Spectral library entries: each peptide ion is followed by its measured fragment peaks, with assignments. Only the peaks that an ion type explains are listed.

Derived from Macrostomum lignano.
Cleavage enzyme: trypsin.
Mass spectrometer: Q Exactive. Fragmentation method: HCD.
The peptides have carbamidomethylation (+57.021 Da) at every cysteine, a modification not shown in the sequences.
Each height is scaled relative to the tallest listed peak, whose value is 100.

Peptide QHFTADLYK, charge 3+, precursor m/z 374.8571
101.0713 | 4 [a1]
110.0715 | 15 [immonium H]
120.0809 | 100 [immonium F]
129.1022 | 46 [y1-H2O]
130.0863 | 35 [y1-NH3]
136.0756 | 74 [immonium Y]
147.1127 | 55 [y1]
201.1232 | 20 [DL-CO internal]
229.1181 | 9 [DL internal]
248.1138 | 19 [b2-H2O]
248.6186 | 8 [b4-H2O++]
249.0979 | 77 [b2-NH3]
266.1243 | 12 [b2]
292.1650 | 6 [y2-H2O]
300.1551 | 4 [ADL internal]
310.1756 | 48 [y2]
395.1820 | 4 [b3-H2O]
396.1660 | 20 [b3-NH3]
413.1928 | 9 [b3]
423.2596 | 12 [y3]
496.2299 | 6 [b4-H2O]
497.2130 | 12 [b4-NH3]
514.2396 | 4 [b4]
538.2867 | 19 [y4]
609.3231 | 6 [y5]
683.2776 | 8 [b6-NH3]
Assignment confidence: 99%

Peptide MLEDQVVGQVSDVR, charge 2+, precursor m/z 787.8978
101.0715 | 14 [immonium Q]
102.0557 | 6 [immonium E]
104.0535 | 13 [immonium M]
175.1193 | 24 [y1]
215.1397 | 7 [LE-CO internal]
217.1373 | 84 [a2]
228.1349 | 7 [QV internal]
243.1338 | 13 [LE internal]
244.0926 | 23 [DQ internal]
245.1320 | 37 [b2]
274.1875 | 91 [y2]
343.1618 | 11 [DQV internal]
355.1248 | 15 [EDQ-H2O internal]
358.1616 | 7 [LED internal]
373.1351 | 18 [EDQ internal]
374.1746 | 15 [b3]
389.2147 | 7 [y3]
472.2045 | 7 [EDQV internal]
476.2466 | 13 [y4]
486.2198 | 6 [LEDQ internal]
489.2027 | 10 [b4]
575.3146 | 10 [y5]
617.2598 | 8 [b5]
703.3747 | 7 [y6]
760.3961 | 92 [y7]
859.4644 | 100 [y8]
958.5337 | 33 [y9]
1069.5664 | 6 [y10-NH3]
1086.5924 | 13 [y10]
1201.6176 | 22 [y11]
1330.6580 | 13 [y12]
Assignment confidence: 99%

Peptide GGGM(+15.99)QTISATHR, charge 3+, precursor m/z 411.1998
101.0715 | 7 [immonium Q]
110.0719 | 16 [immonium H]
115.0507 | 19 [b2]
131.0819 | 8 [SA-CO internal]
141.0661 | 7 [SA-H2O internal]
156.5928 | 3 [y2++]
158.0927 | 4 [y1-NH3]
159.0766 | 4 [SA internal]
172.0720 | 9 [b3]
175.1192 | 34 [y1]
187.1443 | 10 [TI-CO internal]
197.1295 | 3 [TI-H2O internal]
205.0648 | 6 [GM(+15.99) internal]
207.1169 | 6 [y3++]
212.1033 | 7 [QT-H2O internal]
215.1394 | 3 [TI internal]
230.1137 | 3 [QT internal]
242.6358 | 5 [y4++]
255.1090 | 3 [b4-CH4SO]
276.1015 | 4 [M(+15.99)Q internal]
277.1461 | 7 [y5-H2O++]
286.1515 | 13 [y5++]
295.1525 | 4 [y2-NH3]
312.1779 | 16 [y2]
319.1075 | 7 [b4]
413.2262 | 29 [y3]
434.1723 | 3 [GM(+15.99)QT internal]
448.2416 | 9 [y8-H2O++]
448.7342 | 8 [y8-NH3++]
484.2170 | 6 [b6-CH4SO]
484.2633 | 25 [y4]
530.2041 | 9 [b6-H2O]
531.1886 | 3 [b6-NH3]
548.2141 | 9 [b6]
553.2849 | 8 [y5-H2O]
554.2675 | 5 [y5-NH3]
571.2957 | 100 [y5]
684.3801 | 14 [y6]
785.4266 | 6 [y7]
Assignment confidence: 99%

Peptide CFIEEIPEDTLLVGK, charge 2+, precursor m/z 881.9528
120.0811 | 28 [immonium F]
129.1024 | 13 [y1-H2O]
130.0864 | 3 [y1-NH3]
133.0431 | 14 [a1]
147.1129 | 11 [y1]
186.1237 | 3 [y2-H2O]
204.1349 | 18 [y2]
215.1390 | 4 [TL internal]
227.1029 | 8 [PE internal]
233.1653 | 8 [FI-CO internal]
243.1344 | 14 [IE internal]
259.0929 | 5 [EE internal]
261.1601 | 4 [FI internal]
280.1118 | 100 [a2]
303.2031 | 11 [y3]
308.1065 | 79 [b2]
328.2239 | 4 [TLL internal]
342.1290 | 18 [PED internal]
372.1761 | 17 [IEE internal]
393.1965 | 4 [a3]
416.2861 | 14 [y4]
421.1903 | 38 [b3]
443.1787 | 12 [PEDT internal]
529.3713 | 3 [y5]
550.2347 | 9 [b4]
556.2630 | 19 [PEDTL internal]
630.4200 | 4 [y6]
669.3459 | 25 [PEDTLL internal]
679.2744 | 14 [b5]
953.5314 | 3 [y9-H2O]
971.5425 | 45 [y9]
1084.6216 | 12 [y10]
1342.7063 | 5 [y12]
Assignment confidence: 99%